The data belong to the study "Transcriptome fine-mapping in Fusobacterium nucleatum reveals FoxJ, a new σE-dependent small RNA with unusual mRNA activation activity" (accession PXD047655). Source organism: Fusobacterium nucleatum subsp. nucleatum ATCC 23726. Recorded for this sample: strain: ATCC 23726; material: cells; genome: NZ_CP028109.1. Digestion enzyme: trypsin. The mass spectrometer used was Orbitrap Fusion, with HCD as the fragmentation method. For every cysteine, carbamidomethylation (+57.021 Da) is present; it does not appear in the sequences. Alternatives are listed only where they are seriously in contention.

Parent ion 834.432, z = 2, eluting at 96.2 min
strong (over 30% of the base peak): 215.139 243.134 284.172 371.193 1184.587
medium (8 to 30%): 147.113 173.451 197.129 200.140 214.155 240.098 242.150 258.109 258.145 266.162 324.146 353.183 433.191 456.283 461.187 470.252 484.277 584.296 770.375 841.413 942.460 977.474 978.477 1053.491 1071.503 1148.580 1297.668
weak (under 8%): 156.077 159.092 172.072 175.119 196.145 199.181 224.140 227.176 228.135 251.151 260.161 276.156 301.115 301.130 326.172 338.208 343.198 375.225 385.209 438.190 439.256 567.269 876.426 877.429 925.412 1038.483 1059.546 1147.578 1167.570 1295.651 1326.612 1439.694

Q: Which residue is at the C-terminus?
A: K = lysine.

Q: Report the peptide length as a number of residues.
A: It contains 13 residues.

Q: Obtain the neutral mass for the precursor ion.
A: M = (m/z − 1.00728) × 2 = 1666.849 Da.

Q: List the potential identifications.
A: LEQIIETAWNWHK - firm

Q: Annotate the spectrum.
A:
147.113 → y1
159.092 → Imm-W
199.181 → int II-28
214.155 → int QI-28
215.139 → a2
227.176 → int II
240.098 → int EQ-18
242.150 → int QI
243.134 → b2
258.109 → int EQ
266.162 → y2-18
284.172 → y2
301.130 → int WN
324.146 → int WH
343.198 → a3
353.183 → b3-18
371.193 → b3
438.190 → int NWH
456.283 → a4
470.252 → y3
484.277 → b4
567.269 → y4-17
584.296 → y4
770.375 → y5
841.413 → y6
942.460 → y7
1053.491 → y8-18
1071.503 → y8
1167.570 → y9-17
1184.587 → y9
1297.668 → y10

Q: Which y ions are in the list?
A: y1, y2, y3, y4, y5, y6, y7, y8, y9 and y10.